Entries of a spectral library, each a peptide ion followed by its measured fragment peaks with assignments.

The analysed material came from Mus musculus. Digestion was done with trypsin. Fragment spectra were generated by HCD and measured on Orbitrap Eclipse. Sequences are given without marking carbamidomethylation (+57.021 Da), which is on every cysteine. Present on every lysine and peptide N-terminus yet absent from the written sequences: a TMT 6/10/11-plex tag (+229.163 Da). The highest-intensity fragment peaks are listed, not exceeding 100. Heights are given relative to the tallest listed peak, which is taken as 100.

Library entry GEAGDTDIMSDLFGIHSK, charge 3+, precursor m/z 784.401
110.071(32) = H immonium,
120.081(17) = F immonium,
136.076(25),
158.092(8),
173.149(8),
175.119(27),
175.156(5),
176.159(7),
181.569(4),
181.576(34),
186.153(6),
188.159(7),
197.128(5),
201.123(4),
215.139(6),
217.082(4),
217.133(4),
227.102(4),
228.134(3),
229.118(4),
229.167(4),
230.170(100) = intact tag,
232.140(12),
243.134(4),
245.128(3),
247.196(7),
248.180(21),
258.109(5),
272.136(5),
273.212(9),
288.203(3),
300.687(3) = y_3++,
301.207(15),
301.243(4),
315.259(9),
316.218(5),
329.238(6),
343.210(4),
343.254(11),
344.213(12),
345.198(3),
358.229(3),
376.186(3),
376.238(3),
376.276(35) = y_1,
376.292(3),
393.234(5),
414.291(10),
416.234(4) = b_2,
430.286(5),
444.301(3),
457.297(6),
458.255(4),
463.193(4),
463.308(12) = y_2,
471.313(4),
474.332(3),
480.220(5),
485.329(10),
489.359(4),
514.266(8),
540.342(3),
571.320(5),
572.324(13),
582.358(3) = y_3-H2O,
584.397(3),
586.378(4),
600.366(8) = y_3,
605.305(4),
614.371(16),
622.331(25),
626.290(3),
655.328(6),
658.396(6),
659.319(6) = b_5,
662.359(4),
671.393(6),
675.362(4),
691.395(3),
692.849(3),
719.392(5),
727.454(5),
735.892(4),
762.381(3),
829.442(5),
875.393(15) = b_7,
910.406(3),
917.541(3) = y_6,
946.499(5),
947.504(12),
985.553(3),
988.480(6) = b_8,
997.511(14),
1116.602(3),
1117.606(5),
1226.666(3),
1321.575(7) = b_11,
1409.698(4),
1410.698(11),
1413.701(7)
Match probability: 0.99

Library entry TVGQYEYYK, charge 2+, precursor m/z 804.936
110.071(4),
136.072(1),
136.076(13) = Y immonium,
155.126(1),
156.123(1),
158.092(1) = internal GQ-CO,
169.061(2),
173.128(2),
173.149(9),
175.119(1),
175.156(5),
176.160(9),
181.574(7),
186.087(7) = internal GQ,
186.153(9),
188.159(13),
201.123(2),
218.150(2),
219.147(1),
221.160(2),
222.157(2),
229.166(2),
230.170(100) = intact tag,
240.134(2),
247.108(3),
247.197(1),
248.181(5),
257.160(1),
259.197(3),
265.118(3) = internal YE-CO,
273.212(1),
275.103(2) = internal YE-H2O,
285.156(5) = internal VGQ,
287.191(11),
289.207(2),
292.129(1) = internal QY,
293.113(8) = internal YE,
299.139(2),
303.223(22) = a_1,
304.129(3),
310.176(1),
313.207(5),
313.245(1),
317.202(1),
330.234(3),
331.218(46) = b_1,
331.254(2),
332.123(1),
349.151(4) = internal GQY,
358.228(1),
358.265(3) = y_1-H2O,
376.276(25) = y_1,
381.213(2),
382.211(1),
384.223(2),
384.280(1),
385.220(2),
386.260(2),
402.291(11) = a_2,
403.197(1),
404.145(1),
412.276(3) = b_2-H2O,
421.172(2) = internal QYE,
430.286(15) = b_2,
443.281(1),
447.277(1),
448.219(1) = internal VGQY,
456.176(2) = internal YEY,
459.312(2) = a_3,
475.272(1),
478.193(1) = internal GQYE,
487.307(14) = b_3,
504.334(10),
539.339(15) = y_2,
587.371(16) = a_4,
615.366(26) = b_4,
702.402(11) = y_3,
750.434(9) = a_5,
778.429(10) = b_5,
813.434(1) = y_4-H2O,
831.444(5) = y_4,
879.477(7) = a_6,
889.464(1) = b_6-H2O,
890.443(2) = b_6-NH3,
907.471(15) = b_6,
994.505(4) = y_5,
1042.539(3) = a_7,
1070.533(3) = b_7,
1105.536(1) = y_6-NH3,
1122.563(1) = y_6,
1179.585(3) = y_7,
1205.603(1) = a_8,
1233.594(1) = b_8,
1251.606(1),
1379.698(1),
1450.740(1),
1451.732(2),
1453.746(1)
Match probability: 0.99